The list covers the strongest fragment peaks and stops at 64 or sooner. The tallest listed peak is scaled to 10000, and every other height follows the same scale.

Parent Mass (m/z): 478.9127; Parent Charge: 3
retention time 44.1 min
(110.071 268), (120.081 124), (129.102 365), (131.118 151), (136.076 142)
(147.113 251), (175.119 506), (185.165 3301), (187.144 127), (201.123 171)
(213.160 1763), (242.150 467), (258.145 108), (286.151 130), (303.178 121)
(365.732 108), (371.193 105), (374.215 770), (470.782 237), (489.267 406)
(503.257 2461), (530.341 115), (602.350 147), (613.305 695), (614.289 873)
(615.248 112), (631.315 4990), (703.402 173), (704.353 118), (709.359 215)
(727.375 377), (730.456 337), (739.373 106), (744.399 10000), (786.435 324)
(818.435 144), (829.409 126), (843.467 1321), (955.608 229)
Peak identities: 489.267 is y4, 129.102 is y1-H2O, 110.071 is immonium H, 147.113 is y1, 703.402 is y6, 602.350 is y5, 136.076 is immonium Y, 615.248 is b6-H2O, 258.145 is y2-NH3
Best match: TGHYSSVTIN[+0.9840]VQK
Chance of being right: 65%
Competing matches: TGHYSSVTINVQ[+0.9840]K - 20%
Observed mass: 1433.716 Da

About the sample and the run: The protein sample was treated with trypsin for digestion. Acquisition instrument: Orbitrap Exploris 480.